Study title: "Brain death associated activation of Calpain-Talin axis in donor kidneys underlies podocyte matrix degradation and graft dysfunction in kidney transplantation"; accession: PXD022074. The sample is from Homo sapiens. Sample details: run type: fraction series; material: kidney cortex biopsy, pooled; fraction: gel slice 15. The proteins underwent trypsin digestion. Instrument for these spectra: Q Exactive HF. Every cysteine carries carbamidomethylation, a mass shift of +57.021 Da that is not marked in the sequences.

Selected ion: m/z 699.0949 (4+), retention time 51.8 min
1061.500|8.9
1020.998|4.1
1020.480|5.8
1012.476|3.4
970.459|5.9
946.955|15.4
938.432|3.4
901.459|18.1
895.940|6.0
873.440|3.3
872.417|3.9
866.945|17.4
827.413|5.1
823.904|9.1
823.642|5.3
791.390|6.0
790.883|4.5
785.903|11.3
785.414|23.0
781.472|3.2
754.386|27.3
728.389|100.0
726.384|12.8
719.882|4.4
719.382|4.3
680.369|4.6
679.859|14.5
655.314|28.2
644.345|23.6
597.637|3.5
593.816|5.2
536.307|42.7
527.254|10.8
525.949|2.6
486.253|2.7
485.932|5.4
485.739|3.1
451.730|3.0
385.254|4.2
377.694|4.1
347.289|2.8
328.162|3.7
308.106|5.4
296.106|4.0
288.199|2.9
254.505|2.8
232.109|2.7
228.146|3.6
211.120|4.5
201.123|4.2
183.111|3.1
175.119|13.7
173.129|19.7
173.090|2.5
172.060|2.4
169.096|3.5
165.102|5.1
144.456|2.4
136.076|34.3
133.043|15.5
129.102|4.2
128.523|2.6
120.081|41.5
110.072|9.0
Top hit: ARPSDQVFCYNPATDSWSAVRPLR - 0.99
Elemental formula: C122H185N37O37S; Precursor mass error: +1.9 ppm; Bonds covered: 15 of 23; Source protein: Kelch repeat and BTB domain-containing protein 11 (KBTBD11, O94819); Location: 376-399; Organism: Homo sapiens; Neutral mass: 2792.350 Da; Stretches of unproven order: A1-R2, P3-D5, S16-R21
Peak labels:
- 120.081: imm(F)
- 133.043: imm(C(cam))
- 136.076: imm(Y)
- 169.096: internal PA
- 175.119: y1
- 211.120: b2-17
- 228.146: b2
- 288.199: y2
- 308.106: internal FC
- 328.162: b6(2+)
- 377.694: b7(2+)
- 385.254: y3
- 485.932: y13(3+)
- 527.254: b5
- 536.307: y9(2+)
- 593.816: y10(2+)
- 644.345: y11(2+)
- 655.314: b6
- 679.859: y12(2+)
- 719.382: y13-18(2+)
- 719.882: y13-17(2+)
- 728.389: y13(2+)
- 754.386: b7
- 781.472: y7-17
- 785.414: y14(2+)
- 866.945: y15(2+)
- 901.459: b8
- 938.432: y16-17(2+)
- 946.955: y16(2+)
- 1020.480: y17(2+)
- 1061.500: b9